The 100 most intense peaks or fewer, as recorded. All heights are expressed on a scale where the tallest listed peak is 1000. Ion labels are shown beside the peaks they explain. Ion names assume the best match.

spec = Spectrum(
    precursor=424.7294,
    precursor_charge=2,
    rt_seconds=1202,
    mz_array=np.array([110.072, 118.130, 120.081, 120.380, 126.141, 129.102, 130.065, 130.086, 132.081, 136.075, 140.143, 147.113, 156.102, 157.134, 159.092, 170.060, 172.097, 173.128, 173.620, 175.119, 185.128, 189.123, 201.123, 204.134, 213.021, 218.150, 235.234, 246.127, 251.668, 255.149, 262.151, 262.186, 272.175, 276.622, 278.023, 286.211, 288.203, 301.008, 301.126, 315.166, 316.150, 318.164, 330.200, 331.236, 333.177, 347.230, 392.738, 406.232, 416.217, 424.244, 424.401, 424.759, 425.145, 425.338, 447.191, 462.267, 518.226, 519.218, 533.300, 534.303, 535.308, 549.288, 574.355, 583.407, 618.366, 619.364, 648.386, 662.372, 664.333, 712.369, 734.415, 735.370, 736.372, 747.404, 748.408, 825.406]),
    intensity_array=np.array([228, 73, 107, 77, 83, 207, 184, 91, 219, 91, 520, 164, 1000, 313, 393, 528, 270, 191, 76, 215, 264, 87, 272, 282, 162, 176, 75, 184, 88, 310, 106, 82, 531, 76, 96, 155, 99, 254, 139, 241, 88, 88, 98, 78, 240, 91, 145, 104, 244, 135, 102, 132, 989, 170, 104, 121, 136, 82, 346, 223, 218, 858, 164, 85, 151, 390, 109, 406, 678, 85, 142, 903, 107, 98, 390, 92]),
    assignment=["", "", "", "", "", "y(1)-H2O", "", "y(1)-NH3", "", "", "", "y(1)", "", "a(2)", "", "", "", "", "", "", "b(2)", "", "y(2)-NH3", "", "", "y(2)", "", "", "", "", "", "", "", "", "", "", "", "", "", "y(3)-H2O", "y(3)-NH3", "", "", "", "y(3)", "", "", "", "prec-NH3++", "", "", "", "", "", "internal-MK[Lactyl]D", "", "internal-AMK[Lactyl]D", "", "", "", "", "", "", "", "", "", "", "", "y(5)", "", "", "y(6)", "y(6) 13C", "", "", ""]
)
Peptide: IAMK[Lactyl]DAK (prob. 0.90)
Modified residues: lactylation on K4; Theoretical neutral mass: 847.4473 Da; Share of listed intensity explained: 24%; Backbone bonds with an ion: 5 of 6; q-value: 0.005

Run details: Sample: Frankliniella sp. BIOUG14947-G11. Experimental condition: material: whole insect; extract: anti-lactyllysine immunoaffinity enrichment. Proteins were digested with trypsin. The instrument in this experiment was Q Exactive HF; ions were fragmented by HCD.